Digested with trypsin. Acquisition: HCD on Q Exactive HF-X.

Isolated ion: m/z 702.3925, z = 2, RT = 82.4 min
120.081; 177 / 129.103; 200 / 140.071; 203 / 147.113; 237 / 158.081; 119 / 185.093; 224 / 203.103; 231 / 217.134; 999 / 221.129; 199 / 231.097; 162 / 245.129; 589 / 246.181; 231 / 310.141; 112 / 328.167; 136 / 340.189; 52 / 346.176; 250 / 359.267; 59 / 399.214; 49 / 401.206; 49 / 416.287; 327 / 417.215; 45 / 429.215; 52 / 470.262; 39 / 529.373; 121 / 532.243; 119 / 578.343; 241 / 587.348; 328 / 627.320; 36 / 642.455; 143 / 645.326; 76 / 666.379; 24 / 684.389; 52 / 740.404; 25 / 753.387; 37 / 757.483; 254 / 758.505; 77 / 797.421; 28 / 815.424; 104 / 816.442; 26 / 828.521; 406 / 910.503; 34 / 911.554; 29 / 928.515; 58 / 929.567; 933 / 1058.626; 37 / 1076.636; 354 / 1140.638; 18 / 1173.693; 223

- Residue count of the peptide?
  13 residues.

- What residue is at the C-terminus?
  That is lysine (K).

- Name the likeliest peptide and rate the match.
  ETPFTADLIGIVK
Match confidence: 99%

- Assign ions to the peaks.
  147.113 [y1], 246.181 [y2], 359.267 [y3], 416.287 [y4], 529.373 [y5], 642.455 [y6], 757.483 [y7], 828.521 [y8], 929.567 [y9], 1076.636 [y10], 1173.693 [y11], 587.348 [y11++], 231.097 [b2], 129.103 [y1-H2O], 911.554 [y9-H2O], 1058.626 [y10-H2O], 578.343 [y11-H2O++], 310.141 [b3-H2O], 203.103 [a2], 217.134 [int(PF-CO)], 245.129 [int(PF)], 328.167 [int(TPF-H2O)], 346.176 [int(TPF)], 401.206 [int(TADL)], 417.215 [int(PFTA)], 532.243 [int(PFTAD)], 645.326 [int(PFTADL)], 120.081 [F immonium]